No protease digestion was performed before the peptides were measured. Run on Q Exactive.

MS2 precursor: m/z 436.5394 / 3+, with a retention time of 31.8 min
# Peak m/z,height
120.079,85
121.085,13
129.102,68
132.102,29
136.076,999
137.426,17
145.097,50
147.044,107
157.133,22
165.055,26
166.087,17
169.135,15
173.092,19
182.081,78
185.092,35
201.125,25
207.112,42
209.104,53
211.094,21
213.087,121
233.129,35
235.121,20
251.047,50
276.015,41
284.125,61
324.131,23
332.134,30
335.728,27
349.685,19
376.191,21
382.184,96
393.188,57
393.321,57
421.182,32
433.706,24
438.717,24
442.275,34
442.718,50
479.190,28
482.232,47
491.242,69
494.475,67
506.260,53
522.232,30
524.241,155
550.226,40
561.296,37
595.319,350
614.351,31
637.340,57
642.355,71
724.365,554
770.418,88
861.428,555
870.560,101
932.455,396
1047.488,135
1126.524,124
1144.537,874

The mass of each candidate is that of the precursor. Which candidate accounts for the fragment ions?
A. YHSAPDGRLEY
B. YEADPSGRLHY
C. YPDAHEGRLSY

Choose C, YPDAHEGRLSY. In terms of matched b and y ions, the counts are 4 for A, 3 for B and 9 for C.

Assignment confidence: high, 99%
Peak labels:
136.076 imm. Y
182.081 y1
185.092 internal PD-CO
201.125 internal LS
209.104 internal AH
213.087 internal PD
233.129 a2
284.125 internal PDA
324.131 internal DAH
382.184 y10^3
421.182 internal PDAH
524.241 y9^2
550.226 internal PDAHE
595.319 y5
724.365 y6
861.428 y7
932.455 y8
1047.488 y9
1126.524 b10
1144.537 y10